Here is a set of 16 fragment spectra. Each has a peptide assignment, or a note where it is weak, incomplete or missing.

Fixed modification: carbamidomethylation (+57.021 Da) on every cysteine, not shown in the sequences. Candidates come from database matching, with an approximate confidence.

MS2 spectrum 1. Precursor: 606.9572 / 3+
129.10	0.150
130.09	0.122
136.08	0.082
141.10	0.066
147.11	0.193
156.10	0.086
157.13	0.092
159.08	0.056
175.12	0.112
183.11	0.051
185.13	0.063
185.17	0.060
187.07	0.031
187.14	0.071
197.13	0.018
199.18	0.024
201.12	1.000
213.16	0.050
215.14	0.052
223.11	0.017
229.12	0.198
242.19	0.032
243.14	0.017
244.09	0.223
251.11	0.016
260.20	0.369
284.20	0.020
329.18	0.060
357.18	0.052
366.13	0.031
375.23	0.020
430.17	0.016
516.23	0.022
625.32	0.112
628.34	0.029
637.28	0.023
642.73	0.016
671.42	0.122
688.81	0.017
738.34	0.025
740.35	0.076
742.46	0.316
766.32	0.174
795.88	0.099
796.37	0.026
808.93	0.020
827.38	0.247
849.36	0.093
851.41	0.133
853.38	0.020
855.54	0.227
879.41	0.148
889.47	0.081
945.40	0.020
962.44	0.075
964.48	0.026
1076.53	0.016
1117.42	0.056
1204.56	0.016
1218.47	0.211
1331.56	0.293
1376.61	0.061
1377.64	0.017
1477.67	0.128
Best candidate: DILTGDELISDSYDLK, carrying a sodium ion in place of a proton (+21.982 Da) at an undetermined site
Probability: 90%
Explained peaks:
147.11 → y1
260.20 → y2
375.23 → y3
625.32 → y5
740.35 → y6
827.38 → y7
1204.56 → y10
1376.61 → y12
688.81 → y12++
1477.67 → y13
795.88 → y14++
229.12 → b2
766.32 → b7
879.41 → b8
129.10 → y1-H2O
130.09 → y1-NH3
242.19 → y2-H2O
201.12 → a2
851.41 → a8
159.08 → int(TG)
187.14 → int(LT-CO)
197.13 → int(LT-H2O)
215.14 → int(LT)
366.13 → int(DSY)
136.08 → immonium Y

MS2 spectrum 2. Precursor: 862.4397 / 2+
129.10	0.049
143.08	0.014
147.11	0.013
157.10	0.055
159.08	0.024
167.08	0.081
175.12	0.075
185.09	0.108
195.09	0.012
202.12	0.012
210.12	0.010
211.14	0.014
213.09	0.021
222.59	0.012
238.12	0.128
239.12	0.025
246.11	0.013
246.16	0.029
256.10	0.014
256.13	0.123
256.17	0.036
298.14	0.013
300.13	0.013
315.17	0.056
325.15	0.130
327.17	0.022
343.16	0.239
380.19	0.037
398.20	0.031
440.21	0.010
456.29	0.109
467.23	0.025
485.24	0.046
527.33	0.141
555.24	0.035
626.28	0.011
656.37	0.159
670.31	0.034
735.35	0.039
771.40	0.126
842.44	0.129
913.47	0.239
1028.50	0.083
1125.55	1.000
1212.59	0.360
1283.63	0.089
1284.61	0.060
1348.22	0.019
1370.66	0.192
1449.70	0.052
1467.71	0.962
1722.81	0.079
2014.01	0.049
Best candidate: AAIPSASPDAADEAPLAR selected as M+1
Probability: 99%
Explained peaks:
175.12 → y1
246.16 → y2
456.29 → y4
527.33 → y5
656.37 → y6
771.40 → y7
842.44 → y8
913.47 → y9
1028.50 → y10
1125.55 → y11
1212.59 → y12
1283.63 → y13
1370.66 → y14
1467.71 → y15
143.08 → b2
256.17 → b3
1449.70 → y15-H2O
157.10 → int(PS-CO)
159.08 → int(SA)
167.08 → int(PS-H2O)
185.09 → int(PS)
211.14 → int(IP)
213.09 → int(PD)
238.12 → int(PSA-H2O)
246.11 → int(SAS)
256.13 → int(PSA)
298.14 → int(EAP)
343.16 → int(PSAS)
440.21 → int(PSASP)
555.24 → int(PSASPD)

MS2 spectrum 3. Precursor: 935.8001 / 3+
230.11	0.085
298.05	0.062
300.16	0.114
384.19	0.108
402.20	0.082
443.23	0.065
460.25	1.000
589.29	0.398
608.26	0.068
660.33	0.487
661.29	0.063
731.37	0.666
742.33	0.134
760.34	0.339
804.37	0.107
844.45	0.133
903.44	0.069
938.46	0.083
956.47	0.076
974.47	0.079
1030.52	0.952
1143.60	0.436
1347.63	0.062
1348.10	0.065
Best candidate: SAATASGDVPVYTLDDVLGELAAEPTSR
Probability: 90%
Explained peaks:
460.25 → y4
589.29 → y5
660.33 → y6
731.37 → y7
844.45 → y8
1030.52 → y10
1143.60 → y11
230.11 → b3
402.20 → b5
661.29 → b8
760.34 → b9
956.47 → b11
443.23 → y4-NH3
384.19 → b5-H2O
742.33 → b9-H2O
938.46 → b11-H2O
300.16 → int(LGE)

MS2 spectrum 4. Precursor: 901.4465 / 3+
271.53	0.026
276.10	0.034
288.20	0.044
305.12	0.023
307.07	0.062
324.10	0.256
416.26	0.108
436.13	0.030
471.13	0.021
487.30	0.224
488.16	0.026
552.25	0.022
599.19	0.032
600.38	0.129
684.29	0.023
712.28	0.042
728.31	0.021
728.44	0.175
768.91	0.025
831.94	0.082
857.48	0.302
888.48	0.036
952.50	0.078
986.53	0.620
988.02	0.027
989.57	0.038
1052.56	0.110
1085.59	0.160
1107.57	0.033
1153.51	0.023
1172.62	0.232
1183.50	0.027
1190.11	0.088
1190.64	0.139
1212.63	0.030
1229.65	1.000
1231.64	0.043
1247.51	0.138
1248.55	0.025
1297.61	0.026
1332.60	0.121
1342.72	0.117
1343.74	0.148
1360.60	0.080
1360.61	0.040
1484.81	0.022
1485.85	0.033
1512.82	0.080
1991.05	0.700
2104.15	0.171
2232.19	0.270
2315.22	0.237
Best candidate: unassigned

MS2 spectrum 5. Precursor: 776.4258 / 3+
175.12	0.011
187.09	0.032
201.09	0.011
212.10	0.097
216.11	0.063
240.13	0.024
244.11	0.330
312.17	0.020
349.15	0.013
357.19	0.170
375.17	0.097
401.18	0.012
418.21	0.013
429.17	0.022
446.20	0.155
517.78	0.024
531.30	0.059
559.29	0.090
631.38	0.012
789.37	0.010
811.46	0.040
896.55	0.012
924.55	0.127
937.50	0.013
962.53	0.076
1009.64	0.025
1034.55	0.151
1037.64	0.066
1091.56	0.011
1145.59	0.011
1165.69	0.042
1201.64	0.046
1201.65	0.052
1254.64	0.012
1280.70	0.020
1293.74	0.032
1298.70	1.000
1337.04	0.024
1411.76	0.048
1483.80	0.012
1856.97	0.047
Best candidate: GWIIPNYALPPSEEKTEILR selected as M+1
Probability: 90%
Explained peaks:
175.12 → y1
631.38 → y5
1201.65 → y10
1298.70 → y11
1856.97 → y16
244.11 → b2
357.19 → b3
216.11 → a2
212.10 → int(PN)
349.15 → int(NYA)
375.17 → int(PNY)
446.20 → int(PNYA)
559.29 → int(PNYAL)

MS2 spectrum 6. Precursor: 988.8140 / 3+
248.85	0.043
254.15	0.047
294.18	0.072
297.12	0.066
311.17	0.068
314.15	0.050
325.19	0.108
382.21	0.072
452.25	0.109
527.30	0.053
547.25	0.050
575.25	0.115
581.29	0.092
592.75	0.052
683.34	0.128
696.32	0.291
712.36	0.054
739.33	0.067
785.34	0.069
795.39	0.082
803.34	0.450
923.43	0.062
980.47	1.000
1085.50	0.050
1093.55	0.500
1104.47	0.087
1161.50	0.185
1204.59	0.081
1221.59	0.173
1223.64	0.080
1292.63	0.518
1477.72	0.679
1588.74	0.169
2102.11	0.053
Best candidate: M(+15.99)PSTAAGGNPFGGPVQGQAQLGQVDESAFK selected as M+2
Probability: 90%
Explained peaks:
294.18 → y2
452.25 → y4
581.29 → y5
696.32 → y6
795.39 → y7
923.43 → y8
980.47 → y9
1093.55 → y10
1221.59 → y11
1292.63 → y12
1477.72 → y14
575.25 → b6
803.34 → b9
1104.47 → b12
1161.50 → b13
1204.59 → y11-NH3
1588.74 → y15-NH3
739.33 → b9-CH4SO
547.25 → a6
254.15 → int(GPV)
311.17 → int(GGPV)
314.15 → int(QGQ)
325.19 → int(PVQ)
382.21 → int(GPVQ)

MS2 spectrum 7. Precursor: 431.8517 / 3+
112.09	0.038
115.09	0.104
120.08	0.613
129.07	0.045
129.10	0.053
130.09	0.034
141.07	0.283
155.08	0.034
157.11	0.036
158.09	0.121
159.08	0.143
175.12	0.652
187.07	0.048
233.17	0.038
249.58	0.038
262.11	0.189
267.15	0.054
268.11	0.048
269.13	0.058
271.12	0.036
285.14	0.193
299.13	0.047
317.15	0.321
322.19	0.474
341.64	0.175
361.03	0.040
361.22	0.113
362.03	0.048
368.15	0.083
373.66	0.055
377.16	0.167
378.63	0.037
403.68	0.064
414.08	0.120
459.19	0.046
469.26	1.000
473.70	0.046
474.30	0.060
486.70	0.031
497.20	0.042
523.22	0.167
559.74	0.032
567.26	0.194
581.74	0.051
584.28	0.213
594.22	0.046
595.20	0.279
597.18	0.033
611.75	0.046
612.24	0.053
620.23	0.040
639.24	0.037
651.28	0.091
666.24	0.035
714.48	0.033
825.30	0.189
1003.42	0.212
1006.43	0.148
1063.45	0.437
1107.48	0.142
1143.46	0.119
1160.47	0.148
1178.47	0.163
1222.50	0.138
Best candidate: ADTAEALDFFR with a calcium ion in place of two protons (+37.947 Da) (unlocalised)
Probability: 90%
Explained peaks:
175.12 → y1
322.19 → y2
469.26 → y3
584.28 → y4
1006.43 → y8
1107.48 → y9
1222.50 → y10
611.75 → y10++
187.07 → b2
597.18 → b6
825.30 → b8
157.11 → y1-H2O
158.09 → y1-NH3
567.26 → y4-NH3
459.19 → y7-H2O++
159.08 → a2
112.09 → immonium R-NH3
120.08 → immonium F

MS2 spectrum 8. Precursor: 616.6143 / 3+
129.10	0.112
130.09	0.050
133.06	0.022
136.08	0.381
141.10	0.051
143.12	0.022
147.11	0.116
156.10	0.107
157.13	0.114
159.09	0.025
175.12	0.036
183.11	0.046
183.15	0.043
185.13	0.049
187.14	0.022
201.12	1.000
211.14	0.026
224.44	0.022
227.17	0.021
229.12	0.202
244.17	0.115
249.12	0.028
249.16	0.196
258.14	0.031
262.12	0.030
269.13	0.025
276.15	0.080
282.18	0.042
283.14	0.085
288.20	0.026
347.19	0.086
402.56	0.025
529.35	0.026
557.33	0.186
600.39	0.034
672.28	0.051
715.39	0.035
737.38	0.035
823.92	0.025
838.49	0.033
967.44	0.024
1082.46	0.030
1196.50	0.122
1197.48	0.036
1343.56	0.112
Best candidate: DILYFNDDDGTPLAEK plus a sodium ion in place of a proton (+21.982 Da), site not determined
Probability: 90%
Explained peaks:
147.11 → y1
276.15 → y2
347.19 → y3
557.33 → y5
715.39 → y7
967.44 → y9
1082.46 → y10
1196.50 → y11
1343.56 → y12
672.28 → y12++
229.12 → b2
129.10 → y1-H2O
130.09 → y1-NH3
258.14 → y2-H2O
201.12 → a2
157.13 → int(LA-CO)
183.15 → int(PL-CO)
185.13 → int(LA)
211.14 → int(PL)
227.17 → int(IL)
262.12 → int(FN)
282.18 → int(PLA)
136.08 → immonium Y

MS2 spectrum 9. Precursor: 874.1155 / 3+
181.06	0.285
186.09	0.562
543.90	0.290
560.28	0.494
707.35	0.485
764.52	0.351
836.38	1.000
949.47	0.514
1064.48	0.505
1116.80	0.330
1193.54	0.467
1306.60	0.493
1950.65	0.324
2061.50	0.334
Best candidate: GQLTNVEGLLSTVIEDLEFGQEAR selected as M+2
Probability: 85%
Alternative assignments: something else, probability 15%
Explained peaks:
560.28 → y5
707.35 → y6
836.38 → y7
949.47 → y8
1064.48 → y9
1193.54 → y10
186.09 → b2

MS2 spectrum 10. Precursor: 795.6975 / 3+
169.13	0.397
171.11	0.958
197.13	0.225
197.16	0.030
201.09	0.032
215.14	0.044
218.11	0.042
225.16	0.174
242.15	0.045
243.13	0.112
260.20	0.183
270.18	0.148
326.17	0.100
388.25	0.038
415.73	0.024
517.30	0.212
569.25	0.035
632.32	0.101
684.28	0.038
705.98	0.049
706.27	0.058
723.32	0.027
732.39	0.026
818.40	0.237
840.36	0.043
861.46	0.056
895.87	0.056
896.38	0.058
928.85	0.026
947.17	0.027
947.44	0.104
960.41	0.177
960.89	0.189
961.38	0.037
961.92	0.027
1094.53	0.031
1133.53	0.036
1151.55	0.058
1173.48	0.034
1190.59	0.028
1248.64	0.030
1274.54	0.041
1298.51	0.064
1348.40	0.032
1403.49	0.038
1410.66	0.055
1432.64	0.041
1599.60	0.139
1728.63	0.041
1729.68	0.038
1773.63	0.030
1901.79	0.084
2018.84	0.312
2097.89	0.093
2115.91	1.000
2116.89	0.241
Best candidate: VAVPVENEDGTTGFEWDEQLK plus a sodium ion in place of a proton (+21.982 Da), site not determined
Probability: 90%
Explained peaks:
260.20 → y2
388.25 → y3
517.30 → y4
632.32 → y5
818.40 → y6
947.44 → y7
1094.53 → y8
1151.55 → y9
1410.66 → y12
895.87 → y15++
960.41 → y16++
2018.84 → y17
2115.91 → y18
705.98 → y18+++
171.11 → b2
270.18 → b3
1133.53 → b11
1901.79 → y16-H2O
2097.89 → y18-H2O
1274.54 → b13-NH3
169.13 → int(VP-CO)
197.13 → int(VP)
242.15 → int(QL)
326.17 → int(PVE)

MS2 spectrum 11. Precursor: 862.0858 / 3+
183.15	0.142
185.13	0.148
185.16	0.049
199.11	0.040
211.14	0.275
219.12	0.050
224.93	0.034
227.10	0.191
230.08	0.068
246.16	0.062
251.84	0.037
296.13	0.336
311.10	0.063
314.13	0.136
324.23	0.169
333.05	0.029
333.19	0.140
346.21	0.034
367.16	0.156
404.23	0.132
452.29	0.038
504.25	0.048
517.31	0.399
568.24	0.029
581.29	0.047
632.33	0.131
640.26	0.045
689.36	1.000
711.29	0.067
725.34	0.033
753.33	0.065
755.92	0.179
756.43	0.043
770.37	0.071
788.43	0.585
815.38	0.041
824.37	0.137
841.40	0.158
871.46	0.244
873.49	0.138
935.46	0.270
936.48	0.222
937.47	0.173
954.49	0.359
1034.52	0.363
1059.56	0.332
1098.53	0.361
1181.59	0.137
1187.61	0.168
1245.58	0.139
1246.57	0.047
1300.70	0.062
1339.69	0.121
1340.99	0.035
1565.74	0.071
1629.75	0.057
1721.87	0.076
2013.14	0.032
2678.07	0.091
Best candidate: AILNGEGDALPESAFYM(+15.99)VGDLASAR selected as M+1
Probability: 99%
Explained peaks:
246.16 → y2
333.19 → y3
404.23 → y4
517.31 → y5
632.33 → y6
689.36 → y7
788.43 → y8
935.46 → y9
1098.53 → y10
1245.58 → y11
1629.75 → y15
815.38 → y15++
185.13 → b2
770.37 → b8
841.40 → b9
954.49 → b10
871.46 → y9-CH4SO
581.29 → b6-NH3
753.33 → b8-NH3
824.37 → b9-NH3
936.48 → b10-H2O
937.47 → b10-NH3
1034.52 → b11-NH3
183.15 → int(LP-CO)
199.11 → int(PE-CO)
211.14 → int(LP)
227.10 → int(PE)
296.13 → int(PES-H2O)
311.10 → int(YM(+15.99))
314.13 → int(PES)

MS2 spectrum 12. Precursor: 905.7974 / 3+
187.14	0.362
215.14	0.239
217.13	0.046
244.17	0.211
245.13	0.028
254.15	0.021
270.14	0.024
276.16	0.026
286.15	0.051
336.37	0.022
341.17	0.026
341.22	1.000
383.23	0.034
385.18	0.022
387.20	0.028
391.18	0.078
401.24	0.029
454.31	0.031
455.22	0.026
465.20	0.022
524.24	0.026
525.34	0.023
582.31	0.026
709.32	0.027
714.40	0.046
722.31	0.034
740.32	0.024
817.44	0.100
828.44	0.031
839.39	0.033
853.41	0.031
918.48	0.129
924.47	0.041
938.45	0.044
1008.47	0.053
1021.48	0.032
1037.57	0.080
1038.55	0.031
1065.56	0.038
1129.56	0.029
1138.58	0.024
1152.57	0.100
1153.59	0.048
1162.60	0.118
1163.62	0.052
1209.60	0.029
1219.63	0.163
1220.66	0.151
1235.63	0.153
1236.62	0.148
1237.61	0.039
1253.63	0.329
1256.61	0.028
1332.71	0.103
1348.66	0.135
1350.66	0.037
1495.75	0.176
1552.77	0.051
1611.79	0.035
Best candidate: TLVSIGTHDLDTIEGPFTYEALPPK selected as M+1
Probability: 90%
Explained peaks:
244.17 → y2
341.22 → y3
454.31 → y4
525.34 → y5
817.44 → y7
918.48 → y8
1065.56 → y9
1162.60 → y10
1219.63 → y11
1348.66 → y12
215.14 → b2
401.24 → b4
924.47 → b9
1037.57 → b10
1152.57 → b11
1253.63 → b12
1495.75 → b14
1552.77 → b15
383.23 → b4-H2O
1235.63 → b12-H2O
187.14 → a2
217.13 → int(PF-CO)
245.13 → int(PF)

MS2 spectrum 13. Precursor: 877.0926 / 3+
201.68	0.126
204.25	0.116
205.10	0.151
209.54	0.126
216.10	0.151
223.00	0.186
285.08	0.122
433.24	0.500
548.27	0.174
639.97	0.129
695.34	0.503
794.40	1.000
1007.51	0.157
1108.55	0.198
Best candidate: GFDSVN(+0.98)GGVSTTDLGLTNVVFDTGAGK
Probability: 85%
Alternative assignments: something else, probability 15%
Explained peaks:
433.24 → y5
548.27 → y6
695.34 → y7
794.40 → y8
1007.51 → y10
1108.55 → y11
205.10 → b2
216.10 → int(TN)

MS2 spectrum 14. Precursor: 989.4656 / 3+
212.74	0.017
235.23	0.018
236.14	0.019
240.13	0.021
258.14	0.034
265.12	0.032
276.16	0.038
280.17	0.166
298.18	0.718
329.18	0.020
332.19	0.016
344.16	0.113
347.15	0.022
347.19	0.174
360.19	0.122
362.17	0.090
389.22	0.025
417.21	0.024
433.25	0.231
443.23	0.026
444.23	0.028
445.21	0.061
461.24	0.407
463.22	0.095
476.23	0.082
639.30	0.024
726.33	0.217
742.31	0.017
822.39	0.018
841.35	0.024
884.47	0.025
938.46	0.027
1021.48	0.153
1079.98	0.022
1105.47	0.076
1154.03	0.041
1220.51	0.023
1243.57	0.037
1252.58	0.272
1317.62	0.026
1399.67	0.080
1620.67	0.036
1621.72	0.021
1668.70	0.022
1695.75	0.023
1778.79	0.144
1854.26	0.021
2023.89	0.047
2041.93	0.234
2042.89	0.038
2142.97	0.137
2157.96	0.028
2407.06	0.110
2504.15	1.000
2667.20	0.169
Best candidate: TPVYPTYTPPARPTTTDTYDSYEAEK selected as M+2
Probability: 99%
Explained peaks:
276.16 → y2
347.19 → y3
476.23 → y4
639.30 → y5
726.33 → y6
841.35 → y7
1105.47 → y9
1220.51 → y10
1620.67 → y14
2041.93 → y18
1021.48 → y18++
2142.97 → y19
2407.06 → y21
2504.15 → y22
1252.58 → y22++
2667.20 → y23
298.18 → b3
461.24 → b4
822.39 → b7
258.14 → y2-H2O
329.18 → y3-H2O
2023.89 → y18-H2O
1243.57 → y22-H2O++
280.17 → b3-H2O
443.23 → b4-H2O
433.25 → a4
265.12 → int(TY)
344.16 → int(YPT-H2O)
360.19 → int(PVY)
362.17 → int(YPT)
463.22 → int(PTYT)

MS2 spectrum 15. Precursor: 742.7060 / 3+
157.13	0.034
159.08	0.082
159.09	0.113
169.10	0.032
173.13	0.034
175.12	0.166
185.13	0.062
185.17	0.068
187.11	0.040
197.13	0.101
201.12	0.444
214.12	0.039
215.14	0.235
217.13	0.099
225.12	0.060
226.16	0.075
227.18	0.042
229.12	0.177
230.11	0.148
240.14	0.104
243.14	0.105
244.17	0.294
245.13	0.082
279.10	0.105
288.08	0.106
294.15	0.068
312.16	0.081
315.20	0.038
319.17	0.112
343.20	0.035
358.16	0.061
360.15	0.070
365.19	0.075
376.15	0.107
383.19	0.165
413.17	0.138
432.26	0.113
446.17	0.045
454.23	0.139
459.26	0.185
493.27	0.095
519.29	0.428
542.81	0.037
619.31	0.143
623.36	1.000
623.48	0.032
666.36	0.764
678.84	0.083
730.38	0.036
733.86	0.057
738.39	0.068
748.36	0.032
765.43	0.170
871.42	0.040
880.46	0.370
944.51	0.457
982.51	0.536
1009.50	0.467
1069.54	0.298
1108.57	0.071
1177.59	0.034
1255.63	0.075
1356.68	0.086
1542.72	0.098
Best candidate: ELSAALVNGDWSPFDPHTIR selected as M+1
Probability: 75%
Alternative assignments: ELSAALVN(+0.98)GDWSPFDPHTIR, probability 15%
Explained peaks, taking the likeliest candidate:
175.12 → y1
623.36 → y5
738.39 → y6
982.51 → y8
1069.54 → y9
1255.63 → y10
243.14 → b2
619.31 → y10-H2O++
225.12 → b2-H2O
312.16 → b3-H2O
383.19 → b4-H2O
454.23 → b5-H2O
215.14 → a2
230.11 → int(SAA)
343.20 → int(LSAA)
360.15 → int(PFD)
159.09 → immonium W

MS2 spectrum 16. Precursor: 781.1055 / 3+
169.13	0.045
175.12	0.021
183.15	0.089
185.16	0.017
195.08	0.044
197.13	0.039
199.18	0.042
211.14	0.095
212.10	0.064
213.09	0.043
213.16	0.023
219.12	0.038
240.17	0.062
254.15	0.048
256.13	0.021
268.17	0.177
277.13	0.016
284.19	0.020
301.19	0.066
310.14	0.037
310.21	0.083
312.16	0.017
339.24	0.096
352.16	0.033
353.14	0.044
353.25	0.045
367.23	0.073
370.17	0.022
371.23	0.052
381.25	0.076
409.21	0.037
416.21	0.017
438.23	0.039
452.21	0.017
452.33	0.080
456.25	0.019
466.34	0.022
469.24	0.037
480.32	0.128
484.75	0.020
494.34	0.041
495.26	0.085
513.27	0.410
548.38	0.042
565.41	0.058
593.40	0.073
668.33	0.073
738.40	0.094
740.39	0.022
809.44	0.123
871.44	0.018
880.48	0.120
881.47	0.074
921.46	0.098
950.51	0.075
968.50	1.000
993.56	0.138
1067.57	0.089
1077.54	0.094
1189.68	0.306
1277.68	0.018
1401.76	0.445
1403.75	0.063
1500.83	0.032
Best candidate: NPTGVGTIVVPDPVLAAGHQIQR selected as M+2
Probability: 99%
Explained peaks:
175.12 → y1
738.40 → y6
809.44 → y7
880.48 → y8
993.56 → y9
1189.68 → y11
1401.76 → y13
1500.83 → y14
212.10 → b2
370.17 → b4
469.24 → b5
740.39 → b8
195.08 → b2-NH3
352.16 → b4-H2O
353.14 → b4-NH3
452.21 → b5-NH3
256.13 → int(PTG)
310.14 → int(PDP)
310.21 → int(PVL)
312.16 → int(VPD)
371.23 → int(VGTI)
381.25 → int(PVLA)
409.21 → int(VPDP)
513.27 → int(PTGVGT)

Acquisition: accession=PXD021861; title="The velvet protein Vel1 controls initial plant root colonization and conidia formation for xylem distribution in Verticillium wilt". Sample species: Verticillium dahliae JR2. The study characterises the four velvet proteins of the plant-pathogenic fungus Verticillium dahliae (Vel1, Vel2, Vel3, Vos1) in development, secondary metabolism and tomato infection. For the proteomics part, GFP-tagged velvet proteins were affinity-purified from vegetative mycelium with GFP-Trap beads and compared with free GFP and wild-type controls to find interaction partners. Proteins were proteolysed with trypsin. Acquired on Q Exactive HF. Peaks come from MaxQuant's processed lists, in which most multiply charged fragments are given as 1+.